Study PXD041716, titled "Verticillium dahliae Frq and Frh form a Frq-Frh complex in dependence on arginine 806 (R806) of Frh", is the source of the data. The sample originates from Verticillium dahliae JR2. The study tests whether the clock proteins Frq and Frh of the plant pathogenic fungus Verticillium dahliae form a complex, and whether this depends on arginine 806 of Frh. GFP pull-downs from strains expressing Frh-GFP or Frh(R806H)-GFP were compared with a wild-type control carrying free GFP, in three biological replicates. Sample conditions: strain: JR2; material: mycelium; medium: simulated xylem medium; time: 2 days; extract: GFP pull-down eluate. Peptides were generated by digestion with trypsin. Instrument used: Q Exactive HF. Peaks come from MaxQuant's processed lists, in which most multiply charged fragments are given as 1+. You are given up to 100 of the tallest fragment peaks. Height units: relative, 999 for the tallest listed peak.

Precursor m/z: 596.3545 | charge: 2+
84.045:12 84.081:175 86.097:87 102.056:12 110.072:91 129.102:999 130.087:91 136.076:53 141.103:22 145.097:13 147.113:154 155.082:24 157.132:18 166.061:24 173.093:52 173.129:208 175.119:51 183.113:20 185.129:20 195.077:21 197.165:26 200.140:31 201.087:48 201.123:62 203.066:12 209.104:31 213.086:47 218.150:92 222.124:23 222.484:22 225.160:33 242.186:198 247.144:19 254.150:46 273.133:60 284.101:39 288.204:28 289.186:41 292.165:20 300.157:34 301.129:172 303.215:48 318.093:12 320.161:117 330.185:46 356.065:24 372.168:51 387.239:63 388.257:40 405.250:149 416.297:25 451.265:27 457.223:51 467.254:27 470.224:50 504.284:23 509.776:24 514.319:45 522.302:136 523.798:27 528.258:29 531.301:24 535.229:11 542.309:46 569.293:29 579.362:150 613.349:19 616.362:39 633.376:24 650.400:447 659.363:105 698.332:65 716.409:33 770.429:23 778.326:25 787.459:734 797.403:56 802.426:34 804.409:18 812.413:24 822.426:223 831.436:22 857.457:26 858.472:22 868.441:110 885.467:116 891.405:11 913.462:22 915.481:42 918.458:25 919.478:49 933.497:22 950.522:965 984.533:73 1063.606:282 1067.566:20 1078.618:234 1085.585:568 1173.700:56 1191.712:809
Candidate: LKYHAYLRK
Posterior probability: 99%
Modified residues: none
Chemical formula: C57H90N16O12
Monoisotopic mass: 1190.6924 Da
Precursor error: +1.7 ppm
Matched intensity: 50%
Bond coverage: 8 of 8
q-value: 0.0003
Observed mass: 1190.694 Da
Stretches of unproven order: none
Peak identities: 147.113: y1+, 303.215: y2+, 416.297: y3+, 579.362: y4+, 650.400: y5+, 787.459: y6+, 950.522: y7+, 1078.618: y8+, 242.186: b2+, 405.250: b3+, 542.309: b4+, 613.349: b5+, 129.102: y1-H2O+, 130.087: y1-NH3+, 633.376: y5-NH3+, 770.429: y6-NH3+, 933.497: y7-NH3+, 467.254: y7-NH3++, 531.301: y8-NH3++, 225.160: b2-NH3+, 387.239: b3-H2O+, 372.168: int YHA, 535.229: int YHAY, 84.081: immonium K-NH3, 86.097: immonium L/I, 110.072: immonium H, 136.076: immonium Y